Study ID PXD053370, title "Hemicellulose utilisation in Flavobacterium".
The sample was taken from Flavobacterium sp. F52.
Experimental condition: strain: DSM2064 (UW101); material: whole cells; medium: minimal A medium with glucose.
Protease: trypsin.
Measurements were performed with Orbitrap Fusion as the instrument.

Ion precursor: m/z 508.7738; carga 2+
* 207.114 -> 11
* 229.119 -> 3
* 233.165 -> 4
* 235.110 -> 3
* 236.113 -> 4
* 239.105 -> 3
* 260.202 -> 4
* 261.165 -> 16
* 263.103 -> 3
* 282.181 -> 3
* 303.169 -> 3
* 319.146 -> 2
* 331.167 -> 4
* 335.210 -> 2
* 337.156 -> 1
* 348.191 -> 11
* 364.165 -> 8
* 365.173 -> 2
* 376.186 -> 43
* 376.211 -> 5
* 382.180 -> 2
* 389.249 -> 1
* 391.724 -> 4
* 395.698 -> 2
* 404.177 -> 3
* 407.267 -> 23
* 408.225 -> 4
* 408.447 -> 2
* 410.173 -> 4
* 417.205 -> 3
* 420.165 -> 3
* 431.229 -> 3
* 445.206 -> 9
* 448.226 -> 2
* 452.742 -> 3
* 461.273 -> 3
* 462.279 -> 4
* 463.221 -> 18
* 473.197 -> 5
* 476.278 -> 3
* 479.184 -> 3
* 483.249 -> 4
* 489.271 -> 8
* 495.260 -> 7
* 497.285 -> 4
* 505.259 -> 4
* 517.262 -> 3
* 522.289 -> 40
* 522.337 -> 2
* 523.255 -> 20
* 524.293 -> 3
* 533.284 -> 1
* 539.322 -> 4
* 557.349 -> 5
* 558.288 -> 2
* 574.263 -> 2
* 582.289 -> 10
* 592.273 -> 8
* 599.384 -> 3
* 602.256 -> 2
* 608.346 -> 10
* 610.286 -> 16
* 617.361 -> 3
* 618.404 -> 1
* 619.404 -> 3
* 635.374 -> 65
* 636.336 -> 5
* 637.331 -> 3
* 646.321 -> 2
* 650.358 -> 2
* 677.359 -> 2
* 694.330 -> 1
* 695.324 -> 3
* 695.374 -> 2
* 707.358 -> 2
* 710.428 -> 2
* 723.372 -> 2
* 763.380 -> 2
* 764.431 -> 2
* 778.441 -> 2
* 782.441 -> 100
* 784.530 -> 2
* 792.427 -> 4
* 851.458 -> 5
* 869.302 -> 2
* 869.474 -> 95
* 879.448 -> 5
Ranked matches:
- FSFLN(deam)FLK (confident, 99%)
Chemical formula: C52H73N9O12
Calculated monoisotopic mass: 1015.5379 Da
Measured neutral mass: 1015.533 Da
Residues whose order the peaks leave open: F6-K8
Marked peaks: y3 407.267, y4 522.289, y5 635.374, y6 782.441, y6(2+) 391.724, y7 869.474, b2 235.110, b3 382.180, b4 495.260, b5 610.286, y4-NH3 505.259, y7-H2O 851.458, b3-H2O 364.165, b5-H2O 592.273, a2 207.114, a5 582.289, internal-LN(deam) 229.119, internal-N(deam)F 263.103, internal-SFL 348.191, internal-FLN(deam) 376.186, internal-SFLN(deam) 463.221, internal-LN(deam)FL 489.271, internal-FLN(deam)F 523.255